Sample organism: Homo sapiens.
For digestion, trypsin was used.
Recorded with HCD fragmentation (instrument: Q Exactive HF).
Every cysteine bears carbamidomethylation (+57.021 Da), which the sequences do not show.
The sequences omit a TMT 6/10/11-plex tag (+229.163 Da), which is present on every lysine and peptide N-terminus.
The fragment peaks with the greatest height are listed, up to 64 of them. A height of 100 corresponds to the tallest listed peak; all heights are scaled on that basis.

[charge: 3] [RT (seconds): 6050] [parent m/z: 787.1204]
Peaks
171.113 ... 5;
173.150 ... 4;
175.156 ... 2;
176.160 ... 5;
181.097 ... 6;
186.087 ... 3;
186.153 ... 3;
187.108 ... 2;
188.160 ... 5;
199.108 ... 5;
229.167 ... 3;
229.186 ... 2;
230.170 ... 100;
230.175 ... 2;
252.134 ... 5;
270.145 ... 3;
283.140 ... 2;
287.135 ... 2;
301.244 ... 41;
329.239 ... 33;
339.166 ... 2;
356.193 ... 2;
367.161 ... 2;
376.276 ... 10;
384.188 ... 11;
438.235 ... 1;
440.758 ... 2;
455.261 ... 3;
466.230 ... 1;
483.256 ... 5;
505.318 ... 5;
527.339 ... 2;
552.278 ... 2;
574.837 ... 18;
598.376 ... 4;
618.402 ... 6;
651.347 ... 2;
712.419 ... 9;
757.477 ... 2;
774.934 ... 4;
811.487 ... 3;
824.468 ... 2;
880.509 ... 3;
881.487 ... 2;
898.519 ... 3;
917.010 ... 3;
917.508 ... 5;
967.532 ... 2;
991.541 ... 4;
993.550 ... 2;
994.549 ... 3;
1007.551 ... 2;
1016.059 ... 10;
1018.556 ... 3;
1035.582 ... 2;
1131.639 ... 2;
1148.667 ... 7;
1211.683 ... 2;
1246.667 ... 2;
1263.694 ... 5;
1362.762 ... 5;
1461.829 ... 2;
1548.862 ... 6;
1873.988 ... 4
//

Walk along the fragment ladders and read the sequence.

Taking the precursor at m/z 787.1204 with its charge of 3+, we get a neutral mass of 2358.339 Da.

y series from the C-terminal end, starting value H2O + H+ (19.018):
y1 376.276: +357.258 = K(+229.16)
y2 505.318: +129.042 = E
y3 618.402: +113.084 = L/I
y 1035.582: +417.180 = a gap that this step does not resolve
y 1148.667: +113.085 = L/I
y 1263.694: +115.027 = D
y 1362.762: +99.068 = V
y 1461.829: +99.067 = V
y 1548.862: +87.033 = S
The gap from the last y ion to the whole peptide (MH+) is 810.48, which corresponds to a gap that this step does not resolve

The b series is read from the N-terminus and starts from a proton (1.007):
b1 329.239: +328.232 = V with the terminal +229.16
b3 527.339: +198.100 = a gap that fits P + T (order open)
b4 598.376: +71.037 = A
b5 712.419: +114.043 = N
b6 811.487: +99.068 = V
b7 898.519: +87.032 = S
b 1211.683: +313.164 = a gap that this step does not resolve

Combined: V{198.100}ANVSVVDL{417.180}LEK. These steps give only the mass of each gap. L = Leu or Ile.

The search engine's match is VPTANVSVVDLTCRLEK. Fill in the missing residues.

PT weighs 198.100, for the gap of 198.100.
TC[Carbamidomethyl]R weighs 417.179, for the gap of 417.180.
Whole peptide: calculated 2358.335 Da, measured 2358.339.

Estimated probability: 0.99
Fragment assignments: {"376.28": "y1", "505.32": "y2", "618.40": "y3", "1035.58": "y6", "1148.67": "y7", "574.84": "y7++", "1263.69": "y8", "1362.76": "y9", "1461.83": "y10", "1548.86": "y11", "774.93": "y11++", "824.47": "y12++", "881.49": "y13++", "917.01": "y14++", "967.53": "y15++", "1016.06": "y16++", "329.24": "b1", "527.34": "b3", "598.38": "b4", "712.42": "b5", "811.49": "b6", "898.52": "b7", "1211.68": "b10", "757.48": "y4-NH3", "917.51": "y5-NH3", "1018.56": "y6-NH3", "1131.64": "y7-NH3", "1246.67": "y8-NH3", "1007.55": "y16-NH3++", "880.51": "b7-H2O", "301.24": "a1", "171.11": "internal PT-CO", "181.10": "internal PT-H2O", "186.09": "internal AN", "187.11": "internal VS", "199.11": "internal PT", "252.13": "internal PTA-H2O", "270.15": "internal PTA", "287.14": "internal TAN", "384.19": "internal PTAN", "483.26": "internal PTANV", "230.17": "cleaved tag"}